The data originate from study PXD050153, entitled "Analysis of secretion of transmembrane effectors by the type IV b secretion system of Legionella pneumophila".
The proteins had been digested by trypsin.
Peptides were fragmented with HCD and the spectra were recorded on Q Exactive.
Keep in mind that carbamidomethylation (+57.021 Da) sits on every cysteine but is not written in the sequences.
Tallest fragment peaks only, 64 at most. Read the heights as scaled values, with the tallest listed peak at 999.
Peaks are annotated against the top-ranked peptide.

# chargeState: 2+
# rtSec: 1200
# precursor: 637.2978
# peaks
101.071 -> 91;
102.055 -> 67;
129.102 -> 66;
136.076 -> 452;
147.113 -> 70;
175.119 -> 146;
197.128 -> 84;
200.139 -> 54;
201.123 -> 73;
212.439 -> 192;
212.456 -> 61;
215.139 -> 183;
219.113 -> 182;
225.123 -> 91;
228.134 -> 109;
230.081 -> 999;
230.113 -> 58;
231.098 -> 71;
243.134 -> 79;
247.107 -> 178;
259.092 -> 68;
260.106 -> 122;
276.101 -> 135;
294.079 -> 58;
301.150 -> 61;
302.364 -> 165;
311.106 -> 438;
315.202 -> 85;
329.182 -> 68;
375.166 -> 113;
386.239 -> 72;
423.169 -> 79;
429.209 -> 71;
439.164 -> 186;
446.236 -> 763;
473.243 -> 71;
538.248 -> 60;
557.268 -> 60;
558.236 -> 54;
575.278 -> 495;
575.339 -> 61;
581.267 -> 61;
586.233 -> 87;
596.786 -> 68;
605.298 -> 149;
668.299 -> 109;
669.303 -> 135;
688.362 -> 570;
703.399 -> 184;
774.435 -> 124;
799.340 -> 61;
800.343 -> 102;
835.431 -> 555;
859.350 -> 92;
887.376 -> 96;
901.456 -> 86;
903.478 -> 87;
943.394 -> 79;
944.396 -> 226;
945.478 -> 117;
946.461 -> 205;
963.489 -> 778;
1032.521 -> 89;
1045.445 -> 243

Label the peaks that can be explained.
{"y8": 963.489, "y4": 446.236, "y6": 688.362, "y7": 835.431, "y5": 575.278, "immonium Y": 136.076, "b2": 311.106, "y8-17": 946.461, "b3": 439.164, "IE-28 internal": 215.139, "b2-64": 247.107, "parent-64^2": 605.298, "y1": 175.119, "M(ox)Q internal": 276.101, "y8-18": 945.478, "b3-64": 375.166, "immonium Q": 101.071, "IE-18 internal": 225.123, "b4": 586.233, "IE internal": 243.134, "M(ox)QF internal": 423.169, "y4-17": 429.209, "y8-18^2": 473.243, "immonium E": 102.055, "y5-18": 557.268, "a4": 558.236}

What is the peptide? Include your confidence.
YM(ox)QFIEPSSR
Assignment confidence: very high